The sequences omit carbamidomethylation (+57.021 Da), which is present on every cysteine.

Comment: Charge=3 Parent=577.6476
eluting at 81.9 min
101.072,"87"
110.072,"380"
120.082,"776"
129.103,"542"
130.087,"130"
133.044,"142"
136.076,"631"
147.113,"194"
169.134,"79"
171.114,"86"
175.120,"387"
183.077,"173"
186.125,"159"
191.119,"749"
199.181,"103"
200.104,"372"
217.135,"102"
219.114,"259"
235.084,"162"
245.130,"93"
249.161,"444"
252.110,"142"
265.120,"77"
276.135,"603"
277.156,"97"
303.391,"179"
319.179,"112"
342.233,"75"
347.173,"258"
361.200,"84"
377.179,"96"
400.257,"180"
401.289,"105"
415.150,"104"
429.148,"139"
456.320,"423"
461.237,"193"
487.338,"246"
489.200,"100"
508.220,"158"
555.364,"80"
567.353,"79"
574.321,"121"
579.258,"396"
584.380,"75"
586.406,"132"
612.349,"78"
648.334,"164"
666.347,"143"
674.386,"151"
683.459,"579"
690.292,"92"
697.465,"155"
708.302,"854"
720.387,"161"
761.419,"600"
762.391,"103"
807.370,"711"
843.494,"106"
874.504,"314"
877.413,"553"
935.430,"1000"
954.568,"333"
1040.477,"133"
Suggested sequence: LGKTPFEDCPVALRK - 99%
PTMs: only the fixed ones; Elemental formula: C77H127N21O22S; Theoretical neutral mass: 1729.9185 Da; Precursor mass error: +1.4 ppm; Intensity explained: 23%; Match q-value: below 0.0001; Taxon: Drosophila melanogaster; Precursor neutral mass: 1729.921 Da; Residues the ladder does not order: L1-G2, K3-T4, F6-D8, A12-R14
Identified fragments:
imm(F) 120.082
y6 683.459
y1-H2O 129.103
b5 2+ 249.161
y4 487.338
y1 147.113
b4 400.257
y11 2+ 666.347
imm(C(cam)) 133.044
y5 586.406
y1-NH3 130.087
y7 843.494
b2 171.114
y6 2+ 342.233

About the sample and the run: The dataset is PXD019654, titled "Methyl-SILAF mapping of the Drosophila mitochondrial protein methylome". Species sampled: Drosophila melanogaster. Protein digestion was performed with trypsin. These are HCD spectra.